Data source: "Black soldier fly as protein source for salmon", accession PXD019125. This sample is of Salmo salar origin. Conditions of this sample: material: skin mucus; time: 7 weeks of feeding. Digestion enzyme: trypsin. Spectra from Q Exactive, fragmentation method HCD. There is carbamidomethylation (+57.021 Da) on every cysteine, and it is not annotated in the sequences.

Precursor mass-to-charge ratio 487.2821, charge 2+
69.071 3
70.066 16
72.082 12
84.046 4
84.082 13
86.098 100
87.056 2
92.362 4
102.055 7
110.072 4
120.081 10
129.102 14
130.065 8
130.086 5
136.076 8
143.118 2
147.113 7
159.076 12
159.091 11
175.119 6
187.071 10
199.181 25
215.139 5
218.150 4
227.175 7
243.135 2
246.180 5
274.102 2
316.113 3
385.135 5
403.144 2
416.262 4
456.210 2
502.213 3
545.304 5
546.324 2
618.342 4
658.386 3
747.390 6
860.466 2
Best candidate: ILEGTDVVK
Probability: 0.99
Matched intensity: 70%
Bond coverage: 5 of 8
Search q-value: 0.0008
Species: Salmo salar
Neutral mass: 972.550 Da
Order not shown by the fragments: G4-V7
Fragment matches:
69.071 3 ?
70.066 16 ?
72.082 12 immonium V
84.046 4 immonium E-H2O
84.082 13 immonium K-NH3
86.098 100 immonium L/I
87.056 2 ?
92.362 4 ?
102.055 7 immonium E
110.072 4 ?
120.081 10 ?
129.102 14 y1-H2O
130.065 8 ?
130.086 5 y1-NH3
136.076 8 ?
143.118 2 ?
147.113 7 y1
159.076 12 int(GT)
159.091 11 ?
175.119 6 ?
187.071 10 int(EG)
199.181 25 a2
215.139 5 int(LE-CO)
218.150 4 ?
227.175 7 b2
243.135 2 int(LE)
246.180 5 y2
274.102 2 int(GTD)
316.113 3 ?
385.135 5 ?
403.144 2 int(EGTD)
416.262 4 ?
456.210 2 ?
502.213 3 ?
545.304 5 ?
546.324 2 ?
618.342 4 y6
658.386 3 ?
747.390 6 y7
860.466 2 y8